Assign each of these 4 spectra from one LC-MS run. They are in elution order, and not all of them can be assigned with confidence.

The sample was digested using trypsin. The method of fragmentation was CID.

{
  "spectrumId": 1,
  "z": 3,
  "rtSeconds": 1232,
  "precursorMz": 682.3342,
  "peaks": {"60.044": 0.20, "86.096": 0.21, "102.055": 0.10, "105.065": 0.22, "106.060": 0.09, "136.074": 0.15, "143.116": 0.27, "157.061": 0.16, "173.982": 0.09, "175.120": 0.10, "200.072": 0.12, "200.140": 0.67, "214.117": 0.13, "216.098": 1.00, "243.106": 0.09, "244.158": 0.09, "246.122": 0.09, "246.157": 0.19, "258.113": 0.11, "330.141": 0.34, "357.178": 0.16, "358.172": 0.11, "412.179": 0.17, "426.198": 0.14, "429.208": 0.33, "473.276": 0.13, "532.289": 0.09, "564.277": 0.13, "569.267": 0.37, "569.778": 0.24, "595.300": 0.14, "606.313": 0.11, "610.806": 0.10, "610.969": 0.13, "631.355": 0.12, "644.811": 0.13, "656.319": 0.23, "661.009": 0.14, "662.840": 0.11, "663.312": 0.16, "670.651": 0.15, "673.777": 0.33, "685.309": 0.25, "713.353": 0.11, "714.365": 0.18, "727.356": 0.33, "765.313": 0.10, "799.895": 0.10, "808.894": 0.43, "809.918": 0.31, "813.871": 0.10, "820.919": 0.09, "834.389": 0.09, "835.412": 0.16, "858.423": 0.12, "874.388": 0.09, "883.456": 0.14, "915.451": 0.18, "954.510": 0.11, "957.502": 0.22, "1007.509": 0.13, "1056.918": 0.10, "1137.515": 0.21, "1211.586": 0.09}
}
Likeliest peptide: SQNVYELQEAGIGGICHAR
Confidence: secure, 99%
Other contenders: none in contention
Elemental formula: C86H137N27O29S; Mass error: +0.6 ppm; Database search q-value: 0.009
Peak assignments:
a1: 60.044
imm(L/I): 86.096
imm(E): 102.055
imm(Y): 136.074
y1: 175.120
NV internal: 214.117
b2: 216.098
QN internal: 243.106
y2: 246.157
b3: 330.141
y7^2+: 357.178
b4-17: 412.179
b4: 429.208
y12^2+: 606.313
y6: 656.319
y13^2+: 662.840
y7: 713.353
y14^2+: 727.356
y15-18^2+: 799.895
y15^2+: 808.894
b7: 834.389
y16^2+: 858.423
y9: 883.456
y17^2+: 915.451
y10: 954.510
y12: 1211.586

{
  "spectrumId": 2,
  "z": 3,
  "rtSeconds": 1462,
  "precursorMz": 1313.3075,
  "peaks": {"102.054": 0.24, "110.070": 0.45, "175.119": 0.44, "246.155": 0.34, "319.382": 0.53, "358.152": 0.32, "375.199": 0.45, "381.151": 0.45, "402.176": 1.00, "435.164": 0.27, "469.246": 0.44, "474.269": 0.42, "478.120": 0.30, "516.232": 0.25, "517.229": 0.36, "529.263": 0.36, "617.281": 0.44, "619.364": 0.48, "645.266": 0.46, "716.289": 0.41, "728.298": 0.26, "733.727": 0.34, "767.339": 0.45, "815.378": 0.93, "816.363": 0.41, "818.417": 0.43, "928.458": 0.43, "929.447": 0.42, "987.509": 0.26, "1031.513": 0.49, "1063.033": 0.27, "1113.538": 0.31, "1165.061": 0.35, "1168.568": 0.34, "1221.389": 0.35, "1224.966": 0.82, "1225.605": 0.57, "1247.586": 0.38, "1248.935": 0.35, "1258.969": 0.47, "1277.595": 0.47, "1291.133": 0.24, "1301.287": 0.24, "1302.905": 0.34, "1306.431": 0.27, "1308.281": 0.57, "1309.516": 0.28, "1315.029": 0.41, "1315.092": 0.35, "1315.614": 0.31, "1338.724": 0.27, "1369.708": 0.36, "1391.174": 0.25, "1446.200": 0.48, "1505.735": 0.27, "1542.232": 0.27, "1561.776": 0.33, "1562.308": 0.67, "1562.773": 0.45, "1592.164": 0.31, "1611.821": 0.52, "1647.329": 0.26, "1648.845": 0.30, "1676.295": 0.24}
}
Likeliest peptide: YTHNEAVITQAEVEEVHQFTPFHEITGGN(deam)AIVEAR
Confidence: outside chance, 35%
Other contenders: YTHNEAVITQAEVEEVHQ(deam)FTPFHEITGGNAIVEAR - outside chance, 10%
The fragments leave the site open.
Peak assignments for the leading candidate:
imm(H): 110.070
y1: 175.119
y2: 246.155
y3: 375.199
HNE internal: 381.151
b3: 402.176
y4: 474.269
b5: 645.266
b6: 716.289
b7: 815.378
b8: 928.458
y19^2+: 1063.033
b19^2+: 1113.538
y21-17^2+: 1168.568
b22-17^2+: 1277.595
y23^2+: 1291.133
y25^2+: 1391.174
y26-18^2+: 1446.200
y27^2+: 1505.735
y15: 1611.821
y30^2+: 1647.329
b30^2+: 1676.295

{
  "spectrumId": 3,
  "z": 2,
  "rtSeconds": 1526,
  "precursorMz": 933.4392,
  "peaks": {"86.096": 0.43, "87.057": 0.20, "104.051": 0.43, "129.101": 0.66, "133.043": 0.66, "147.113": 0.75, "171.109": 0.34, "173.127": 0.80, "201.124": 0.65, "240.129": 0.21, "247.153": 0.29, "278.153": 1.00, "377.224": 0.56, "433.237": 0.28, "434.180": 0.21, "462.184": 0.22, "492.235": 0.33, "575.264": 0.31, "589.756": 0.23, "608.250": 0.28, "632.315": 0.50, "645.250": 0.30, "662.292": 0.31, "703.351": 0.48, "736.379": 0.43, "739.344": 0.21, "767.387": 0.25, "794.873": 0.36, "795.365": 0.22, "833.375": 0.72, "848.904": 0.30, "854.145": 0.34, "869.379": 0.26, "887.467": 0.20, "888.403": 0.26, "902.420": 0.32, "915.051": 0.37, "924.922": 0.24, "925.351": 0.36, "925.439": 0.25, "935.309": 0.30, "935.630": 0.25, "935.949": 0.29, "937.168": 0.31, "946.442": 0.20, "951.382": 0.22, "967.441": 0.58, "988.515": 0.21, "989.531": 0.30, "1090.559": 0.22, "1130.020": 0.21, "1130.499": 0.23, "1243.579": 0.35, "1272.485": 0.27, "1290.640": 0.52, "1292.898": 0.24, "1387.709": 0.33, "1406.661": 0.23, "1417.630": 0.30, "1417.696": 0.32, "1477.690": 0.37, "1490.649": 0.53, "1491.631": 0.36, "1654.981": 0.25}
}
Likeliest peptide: SIGMAYIYPC(cam)PVDVMK and a sodium ion in place of a proton (+21.982 Da), position not fixed by the fragments
Confidence: probable, 90%
Other contenders: none in contention
Peak assignments:
imm(L/I): 86.096
imm(M): 104.051
y1-18: 129.101
imm(C(cam)): 133.043
y1: 147.113
a2: 173.127
b2: 201.124
y2: 278.153
y3: 377.224
b7: 736.379
y12^2+: 739.344
y14^2+: 833.375
parent-17^2+: 924.922
y8: 967.441
y9: 1130.499
y10: 1243.579
y11: 1406.661
y12: 1477.690

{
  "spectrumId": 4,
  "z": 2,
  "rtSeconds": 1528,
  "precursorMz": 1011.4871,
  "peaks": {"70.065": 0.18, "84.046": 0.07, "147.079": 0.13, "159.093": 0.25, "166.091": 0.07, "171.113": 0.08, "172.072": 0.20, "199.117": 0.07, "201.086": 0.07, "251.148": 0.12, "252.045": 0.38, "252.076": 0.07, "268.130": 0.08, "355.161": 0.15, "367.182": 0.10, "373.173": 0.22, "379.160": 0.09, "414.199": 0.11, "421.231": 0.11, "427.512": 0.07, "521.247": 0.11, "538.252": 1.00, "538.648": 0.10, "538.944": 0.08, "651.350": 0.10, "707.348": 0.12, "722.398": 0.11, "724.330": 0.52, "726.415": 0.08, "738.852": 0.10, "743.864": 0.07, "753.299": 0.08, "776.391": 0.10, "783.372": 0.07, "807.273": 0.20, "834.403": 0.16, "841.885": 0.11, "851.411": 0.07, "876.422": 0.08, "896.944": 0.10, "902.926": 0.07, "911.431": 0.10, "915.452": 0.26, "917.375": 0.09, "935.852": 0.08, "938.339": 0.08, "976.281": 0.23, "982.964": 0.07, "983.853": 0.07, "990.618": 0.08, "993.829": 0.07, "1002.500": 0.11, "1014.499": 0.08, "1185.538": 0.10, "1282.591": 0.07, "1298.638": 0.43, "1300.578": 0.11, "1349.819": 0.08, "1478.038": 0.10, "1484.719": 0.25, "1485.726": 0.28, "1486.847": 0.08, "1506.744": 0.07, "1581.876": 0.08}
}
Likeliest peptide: IHSIEAAEYNGIWPTSSF
Confidence: probable, 90%
Other contenders: none in contention
Elemental formula: C93H132N22O29; Mass error: +3.3 ppm; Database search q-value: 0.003
Peak assignments:
imm(P): 70.065
imm(E-18): 84.046
imm(W): 159.093
b2: 251.148
PTSS internal: 373.173
y5: 538.252
b6: 651.350
y6: 724.330
b8: 851.411
y8-18: 876.422
b9: 1014.499
b11: 1185.538
y11-18: 1282.591
b12: 1298.638
y11: 1300.578
b13: 1484.719
b13 isotope: 1485.726